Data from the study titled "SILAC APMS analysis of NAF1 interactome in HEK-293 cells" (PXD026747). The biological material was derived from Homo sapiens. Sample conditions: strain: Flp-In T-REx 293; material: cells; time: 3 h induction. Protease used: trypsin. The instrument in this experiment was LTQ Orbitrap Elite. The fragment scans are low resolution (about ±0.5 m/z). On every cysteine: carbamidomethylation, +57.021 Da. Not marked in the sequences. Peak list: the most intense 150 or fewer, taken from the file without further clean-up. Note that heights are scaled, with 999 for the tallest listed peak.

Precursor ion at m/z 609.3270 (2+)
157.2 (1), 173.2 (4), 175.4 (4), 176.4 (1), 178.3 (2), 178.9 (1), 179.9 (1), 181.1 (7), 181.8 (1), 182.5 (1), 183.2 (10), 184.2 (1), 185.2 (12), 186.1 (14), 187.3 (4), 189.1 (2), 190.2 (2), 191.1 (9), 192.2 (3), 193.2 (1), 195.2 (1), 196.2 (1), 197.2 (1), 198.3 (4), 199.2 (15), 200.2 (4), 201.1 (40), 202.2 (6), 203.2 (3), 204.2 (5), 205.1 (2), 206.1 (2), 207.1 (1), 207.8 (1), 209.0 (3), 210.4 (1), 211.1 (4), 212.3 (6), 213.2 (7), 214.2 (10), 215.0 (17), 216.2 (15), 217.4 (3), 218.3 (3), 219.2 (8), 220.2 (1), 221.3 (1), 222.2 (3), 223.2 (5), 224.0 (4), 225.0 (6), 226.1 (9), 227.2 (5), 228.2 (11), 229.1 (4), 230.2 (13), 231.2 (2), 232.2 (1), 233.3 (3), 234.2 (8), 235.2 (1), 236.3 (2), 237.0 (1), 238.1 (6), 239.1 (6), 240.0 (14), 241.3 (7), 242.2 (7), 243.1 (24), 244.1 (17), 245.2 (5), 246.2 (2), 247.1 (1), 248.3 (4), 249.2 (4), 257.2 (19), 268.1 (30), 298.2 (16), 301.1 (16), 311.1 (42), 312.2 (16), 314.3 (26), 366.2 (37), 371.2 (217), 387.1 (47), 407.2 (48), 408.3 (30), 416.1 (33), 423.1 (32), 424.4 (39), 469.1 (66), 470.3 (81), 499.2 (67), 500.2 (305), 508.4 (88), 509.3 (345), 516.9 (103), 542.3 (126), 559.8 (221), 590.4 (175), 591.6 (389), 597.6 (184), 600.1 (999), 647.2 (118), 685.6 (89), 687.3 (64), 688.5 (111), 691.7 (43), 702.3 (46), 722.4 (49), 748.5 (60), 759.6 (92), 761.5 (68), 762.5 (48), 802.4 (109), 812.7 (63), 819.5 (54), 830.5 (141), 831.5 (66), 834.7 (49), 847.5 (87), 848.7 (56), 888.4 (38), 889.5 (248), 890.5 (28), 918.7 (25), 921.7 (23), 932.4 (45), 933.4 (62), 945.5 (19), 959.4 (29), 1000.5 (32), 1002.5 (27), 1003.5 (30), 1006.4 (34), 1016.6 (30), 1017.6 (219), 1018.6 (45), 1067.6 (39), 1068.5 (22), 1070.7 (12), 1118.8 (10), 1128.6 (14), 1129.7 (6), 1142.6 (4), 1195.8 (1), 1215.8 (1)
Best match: VTQSNFAVGYK(+4) - 99%
Modified residues: a SILAC label on K11
Formula: C55H80[2H]4N14O17
Error: +0.4 ppm
Intensity explained: 53%
Backbone bonds with an ion: 9 of 10
Taxon: Homo sapiens
Observed mass: 1216.639 Da
Order not fixed by the main ion series: F6-A7
Peak annotations:
201.1	b2
311.1	b3-H2O
314.3	y2
371.2	y3
416.1	b4
470.3	y4
500.2	y9-H2O++
509.3	y9++
559.8	y10++
600.1	parent-H2O++
688.5	y6
802.4	y7
819.5	a8
830.5	b8-NH3
831.5	b8-NH3 isotope
847.5	b8
889.5	y8
890.5	y8 isotope
1000.5	y9-NH3
1017.6	y9
1018.6	y9 isotope
1067.6	b10
1068.5	b10 isotope